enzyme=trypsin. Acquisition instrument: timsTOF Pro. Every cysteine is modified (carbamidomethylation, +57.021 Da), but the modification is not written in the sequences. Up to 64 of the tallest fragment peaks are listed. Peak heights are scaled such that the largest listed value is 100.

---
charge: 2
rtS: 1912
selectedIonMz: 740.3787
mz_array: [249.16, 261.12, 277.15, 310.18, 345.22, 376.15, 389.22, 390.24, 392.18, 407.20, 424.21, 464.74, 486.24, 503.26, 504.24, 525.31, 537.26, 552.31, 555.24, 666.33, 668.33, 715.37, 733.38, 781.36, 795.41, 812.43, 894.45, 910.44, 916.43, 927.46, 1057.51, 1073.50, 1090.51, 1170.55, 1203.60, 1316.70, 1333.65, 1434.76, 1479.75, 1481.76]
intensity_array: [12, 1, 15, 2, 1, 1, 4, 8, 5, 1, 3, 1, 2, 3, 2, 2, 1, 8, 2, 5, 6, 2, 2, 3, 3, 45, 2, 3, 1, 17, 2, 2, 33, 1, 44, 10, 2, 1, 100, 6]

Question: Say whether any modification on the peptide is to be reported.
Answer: None.

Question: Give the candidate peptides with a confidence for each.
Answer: YLIYDPYKNYK
Reliability: very high

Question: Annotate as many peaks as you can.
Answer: 1479.75 parent+; 812.43 y6+; 1203.60 y9+; 1090.51 y8+; 927.46 y7+; 277.15 b2+; 249.16 a2+; 1316.70 y10+; 390.24 b3+; 552.31 y4+; 668.33 b5+; 666.33 internal PYKNY; 389.22 internal PYK; 795.41 y6-NH3+; 910.44 b7-H2O+; 503.26 internal PYKN; 424.21 y3+; 715.37 y5+; 310.18 y2+; 504.24 internal DPYK; 1073.50 y8-NH3+; 1333.65 b10+; 407.20 y3-NH3+; 261.12 internal PY; 376.15 internal YDP

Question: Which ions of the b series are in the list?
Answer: b2, b3, b5 and b10.